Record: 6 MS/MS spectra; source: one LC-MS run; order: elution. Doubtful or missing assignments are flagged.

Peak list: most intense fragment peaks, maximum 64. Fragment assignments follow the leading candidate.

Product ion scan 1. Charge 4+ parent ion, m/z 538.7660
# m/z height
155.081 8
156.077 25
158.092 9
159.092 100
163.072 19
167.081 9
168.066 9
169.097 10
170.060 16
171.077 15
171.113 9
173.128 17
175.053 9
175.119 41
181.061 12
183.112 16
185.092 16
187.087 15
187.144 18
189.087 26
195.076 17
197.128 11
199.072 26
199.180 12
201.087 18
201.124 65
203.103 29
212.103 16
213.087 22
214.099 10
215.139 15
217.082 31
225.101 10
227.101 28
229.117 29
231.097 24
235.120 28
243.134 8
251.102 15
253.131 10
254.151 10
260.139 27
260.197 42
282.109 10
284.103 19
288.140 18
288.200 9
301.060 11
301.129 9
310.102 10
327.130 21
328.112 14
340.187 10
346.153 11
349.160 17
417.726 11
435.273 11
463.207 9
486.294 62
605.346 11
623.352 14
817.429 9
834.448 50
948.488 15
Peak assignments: 159.092 is Imm-W | 201.124 is a2 | 229.117 is b2 | 260.197 is y2 | 340.187 is internal PEL | 349.160 is internal PNH | 417.726 is y7++ | 463.207 is internal NPNH | 486.294 is y4 | 605.346 is y5-H2O | 623.352 is y5 | 817.429 is y7-NH3 | 834.448 is y7 | 948.488 is y8
Peptide: VESEAGLTETWNPNHPELK as its M+1 isotope (fairly high)

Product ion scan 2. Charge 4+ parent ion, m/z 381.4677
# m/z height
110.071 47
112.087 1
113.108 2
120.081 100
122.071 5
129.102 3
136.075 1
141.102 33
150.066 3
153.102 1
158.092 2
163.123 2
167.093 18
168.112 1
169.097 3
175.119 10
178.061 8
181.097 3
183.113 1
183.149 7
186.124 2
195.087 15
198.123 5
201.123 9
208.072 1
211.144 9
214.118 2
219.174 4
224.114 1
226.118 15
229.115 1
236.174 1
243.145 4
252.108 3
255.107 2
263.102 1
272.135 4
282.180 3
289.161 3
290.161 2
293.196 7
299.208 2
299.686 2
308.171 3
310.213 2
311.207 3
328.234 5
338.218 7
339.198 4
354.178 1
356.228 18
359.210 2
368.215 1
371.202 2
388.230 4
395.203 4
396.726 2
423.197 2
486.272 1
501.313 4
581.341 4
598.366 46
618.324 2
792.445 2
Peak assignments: 110.071 is Imm-H | 112.087 is Imm-R-NH3 | 120.081 is Imm-F | 158.092 is y1-NH3 | 167.093 is internal GH-CO | 175.119 is y1 | 183.149 is internal PL-CO | 186.124 is b1 | 195.087 is internal GH | 211.144 is internal PL | 214.118 is internal VN | 226.118 is b2-NH3 | 243.145 is b2 | 263.102 is internal FD | 272.135 is y2-NH3 | 289.161 is y2 | 299.686 is y5++ | 308.171 is internal LGH | 310.213 is internal PLV | 328.234 is a3 | 338.218 is b3-H2O | 339.198 is b3-NH3 | 356.228 is b3 | 368.215 is y6++ | 371.202 is y3-NH3 | 388.230 is y3 | 396.726 is y7++ | 423.197 is internal DLGH | 486.272 is b4-NH3 | 501.313 is y4 | 581.341 is y5-NH3 | 598.366 is y5 | 618.324 is b5 | 792.445 is y7
Peptide: [+57.0215]-KGLFDLGHPLVNR (low); else K[+57.0215]GLFDLGHPLVNR (very low)
Localization is not certain.

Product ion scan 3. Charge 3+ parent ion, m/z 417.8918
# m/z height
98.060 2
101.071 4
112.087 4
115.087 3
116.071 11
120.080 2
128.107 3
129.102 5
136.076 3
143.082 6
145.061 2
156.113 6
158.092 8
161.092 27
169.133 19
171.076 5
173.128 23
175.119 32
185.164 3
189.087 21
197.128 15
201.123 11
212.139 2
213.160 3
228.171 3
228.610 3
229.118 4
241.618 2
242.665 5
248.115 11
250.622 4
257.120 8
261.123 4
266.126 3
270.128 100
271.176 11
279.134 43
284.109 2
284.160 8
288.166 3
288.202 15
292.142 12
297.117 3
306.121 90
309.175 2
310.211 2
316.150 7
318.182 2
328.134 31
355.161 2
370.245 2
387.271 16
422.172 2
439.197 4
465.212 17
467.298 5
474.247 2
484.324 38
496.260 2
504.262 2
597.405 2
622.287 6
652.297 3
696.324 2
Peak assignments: 112.087 is Imm-R-NH3 | 158.092 is y1-NH3 | 173.128 is a2 | 175.119 is y1 | 201.123 is b2 | 242.665 is y4++ | 271.176 is y2-NH3 | 284.160 is b3-H2O | 288.202 is y2 | 310.211 is internal LPV | 370.245 is y3-NH3 | 387.271 is y3 | 467.298 is y4-NH3 | 484.324 is y4 | 597.405 is y5
Peptide: TVTSLDLPVLR with a calcium ion in place of two protons (+37.947 Da) (unlocalised) (fairly high)

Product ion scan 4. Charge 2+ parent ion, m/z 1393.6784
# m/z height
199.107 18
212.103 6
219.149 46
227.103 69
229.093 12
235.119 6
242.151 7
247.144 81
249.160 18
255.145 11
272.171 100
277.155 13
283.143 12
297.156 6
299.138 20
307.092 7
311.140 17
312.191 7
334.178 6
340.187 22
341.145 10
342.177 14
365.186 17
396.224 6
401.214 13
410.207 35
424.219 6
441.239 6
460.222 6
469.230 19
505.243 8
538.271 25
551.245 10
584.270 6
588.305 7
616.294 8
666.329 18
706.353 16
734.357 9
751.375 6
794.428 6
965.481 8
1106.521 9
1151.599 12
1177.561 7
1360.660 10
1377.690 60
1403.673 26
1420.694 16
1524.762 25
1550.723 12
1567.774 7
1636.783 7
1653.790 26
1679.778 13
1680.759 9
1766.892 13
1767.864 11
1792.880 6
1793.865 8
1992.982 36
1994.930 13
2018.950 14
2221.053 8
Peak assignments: no ion series assigned
Peptide: none found

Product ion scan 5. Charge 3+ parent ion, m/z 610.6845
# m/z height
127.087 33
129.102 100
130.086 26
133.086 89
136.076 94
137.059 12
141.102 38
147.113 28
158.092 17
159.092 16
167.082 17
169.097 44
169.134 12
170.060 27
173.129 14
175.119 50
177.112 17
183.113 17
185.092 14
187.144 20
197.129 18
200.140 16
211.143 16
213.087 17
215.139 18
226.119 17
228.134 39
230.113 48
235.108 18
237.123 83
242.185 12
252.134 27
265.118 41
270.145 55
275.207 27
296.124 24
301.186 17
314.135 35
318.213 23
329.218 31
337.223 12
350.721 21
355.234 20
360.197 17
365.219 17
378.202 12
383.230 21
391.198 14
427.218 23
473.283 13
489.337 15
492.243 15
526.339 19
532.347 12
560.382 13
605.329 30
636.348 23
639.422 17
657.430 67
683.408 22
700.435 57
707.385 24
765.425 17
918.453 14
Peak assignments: 129.102 is y1-H2O | 130.086 is y1-NH3 | 136.076 is Imm-Y | 147.113 is y1 | 237.123 is a2 | 252.134 is internal PAT-H2O | 265.118 is b2 | 270.145 is internal PAT | 296.124 is internal PSE-H2O | 301.186 is y2-NH3 | 314.135 is internal PSE | 318.213 is y2 | 350.721 is y6++ | 378.202 is b3 | 383.230 is internal PATL | 391.198 is internal YLN | 427.218 is internal LPSE | 492.243 is b4 | 532.347 is y4 | 605.329 is b5 | 683.408 is y6-NH3 | 700.435 is y6 | 918.453 is b8
Peptide: TYLNLPSEIVPATLK[+43.0058]K (fairly high)

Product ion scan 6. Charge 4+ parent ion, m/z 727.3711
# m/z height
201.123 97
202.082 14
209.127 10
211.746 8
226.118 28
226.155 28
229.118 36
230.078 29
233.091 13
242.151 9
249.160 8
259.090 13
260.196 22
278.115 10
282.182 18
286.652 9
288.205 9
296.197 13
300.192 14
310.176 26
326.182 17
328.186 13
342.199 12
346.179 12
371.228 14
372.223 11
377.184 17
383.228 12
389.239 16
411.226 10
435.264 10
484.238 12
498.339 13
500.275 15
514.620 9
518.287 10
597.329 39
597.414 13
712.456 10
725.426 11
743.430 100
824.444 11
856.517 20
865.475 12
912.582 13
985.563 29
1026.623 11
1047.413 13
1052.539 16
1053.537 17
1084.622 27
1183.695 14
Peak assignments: 202.082 is a2 | 230.078 is b2 | 260.196 is y2 | 282.182 is internal SLV-H2O | 300.192 is internal SLV | 310.176 is internal VVE-H2O | 328.186 is internal VVE | 371.228 is y3-H2O | 372.223 is y6++ | 389.239 is y3 | 484.238 is internal PKEE | 500.275 is y4-H2O | 518.287 is y4 | 597.329 is internal PKEEL | 725.426 is y6-H2O | 743.430 is y6 | 856.517 is y7 | 865.475 is y15-NH3++ | 985.563 is y8 | 1084.622 is y9 | 1183.695 is y10
Peptide: NDDEDAKEELYSLVTVVEIPKEELK as its M+1 isotope (fairly high)

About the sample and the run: The protein sample was treated with trypsin for digestion. How were the ions fragmented? By HCD.